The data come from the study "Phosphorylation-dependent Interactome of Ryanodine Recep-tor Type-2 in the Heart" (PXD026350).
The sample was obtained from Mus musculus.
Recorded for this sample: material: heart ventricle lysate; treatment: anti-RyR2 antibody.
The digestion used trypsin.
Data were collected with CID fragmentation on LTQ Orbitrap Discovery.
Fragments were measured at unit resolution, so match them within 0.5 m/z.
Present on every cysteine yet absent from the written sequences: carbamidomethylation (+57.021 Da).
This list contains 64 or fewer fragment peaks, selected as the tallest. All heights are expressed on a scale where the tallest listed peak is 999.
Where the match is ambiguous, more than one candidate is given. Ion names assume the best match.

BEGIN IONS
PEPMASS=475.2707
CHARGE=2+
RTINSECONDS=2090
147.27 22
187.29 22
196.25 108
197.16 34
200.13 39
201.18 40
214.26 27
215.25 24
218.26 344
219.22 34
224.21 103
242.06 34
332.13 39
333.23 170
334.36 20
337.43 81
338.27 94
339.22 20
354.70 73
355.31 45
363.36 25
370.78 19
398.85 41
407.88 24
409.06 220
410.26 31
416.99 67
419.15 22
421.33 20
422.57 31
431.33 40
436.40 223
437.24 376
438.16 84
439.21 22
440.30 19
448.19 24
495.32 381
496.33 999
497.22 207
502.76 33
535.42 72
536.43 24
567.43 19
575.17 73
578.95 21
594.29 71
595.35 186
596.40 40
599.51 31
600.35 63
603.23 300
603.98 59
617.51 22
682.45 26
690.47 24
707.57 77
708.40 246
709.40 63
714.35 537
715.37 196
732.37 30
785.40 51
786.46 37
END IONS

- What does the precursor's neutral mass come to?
  By the relation M = (m/z − 1.00728) × 2, M is 948.527 Da.

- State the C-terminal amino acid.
  K, lysine.

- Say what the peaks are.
  y1 +K = 147.27 | y2 +A = 218.26 | y3 +D = 333.23 | y4 +Y = 496.33 | y5 +V = 595.35 | y6 +L = 708.40 | b3 +QLL = 355.31 | b5 +VY = 617.51 | b6 +D = 732.37 | y2-NH3 = 201.18 | y6-H2O = 690.47 | b2-H2O = 224.21 | b3-NH3 = 338.27 | b4-H2O = 436.40 | b5-NH3 = 600.35 | b6-H2O = 714.35 | b7-H2O = 785.40 | a2 = 214.26 | y4 isotope = 497.22 | y5 isotope = 596.40 | y6 isotope = 709.40

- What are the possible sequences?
  1. QLLVYDAK: 99%

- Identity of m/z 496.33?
  Ion y4 is the peak at m/z 496.33: the last 4 residues (YDAK), charge 1+.